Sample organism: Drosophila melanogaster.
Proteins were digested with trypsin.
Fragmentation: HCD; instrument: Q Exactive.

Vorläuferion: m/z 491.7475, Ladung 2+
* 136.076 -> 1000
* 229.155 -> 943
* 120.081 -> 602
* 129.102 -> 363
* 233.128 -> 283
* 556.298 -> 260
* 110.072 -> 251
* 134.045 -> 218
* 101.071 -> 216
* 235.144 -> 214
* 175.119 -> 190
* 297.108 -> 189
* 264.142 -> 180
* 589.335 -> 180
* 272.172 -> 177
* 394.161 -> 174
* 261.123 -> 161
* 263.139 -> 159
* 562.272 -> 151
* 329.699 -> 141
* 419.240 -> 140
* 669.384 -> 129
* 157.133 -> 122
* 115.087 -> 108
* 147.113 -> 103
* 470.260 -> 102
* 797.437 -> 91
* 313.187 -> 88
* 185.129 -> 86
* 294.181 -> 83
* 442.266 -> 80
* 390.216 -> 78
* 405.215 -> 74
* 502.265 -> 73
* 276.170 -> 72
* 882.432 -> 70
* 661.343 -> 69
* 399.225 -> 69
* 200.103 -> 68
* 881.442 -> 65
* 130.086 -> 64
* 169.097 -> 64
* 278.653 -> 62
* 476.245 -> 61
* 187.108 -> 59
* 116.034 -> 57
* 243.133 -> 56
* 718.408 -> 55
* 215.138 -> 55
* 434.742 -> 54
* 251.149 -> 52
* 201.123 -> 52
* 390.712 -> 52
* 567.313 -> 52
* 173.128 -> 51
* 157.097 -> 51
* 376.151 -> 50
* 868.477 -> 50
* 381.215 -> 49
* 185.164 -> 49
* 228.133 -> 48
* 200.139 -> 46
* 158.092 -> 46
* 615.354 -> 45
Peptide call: FKELAPYD - 0.55
Fragment matches:
ion	m/z
y1	134.045
y2	297.108
y3	394.161
b2	276.170
b3	405.215
b5	589.335
y1-H2O	116.034
y3-H2O	376.151
internal-KELA	442.266
F immonium	120.081
Y immonium	136.076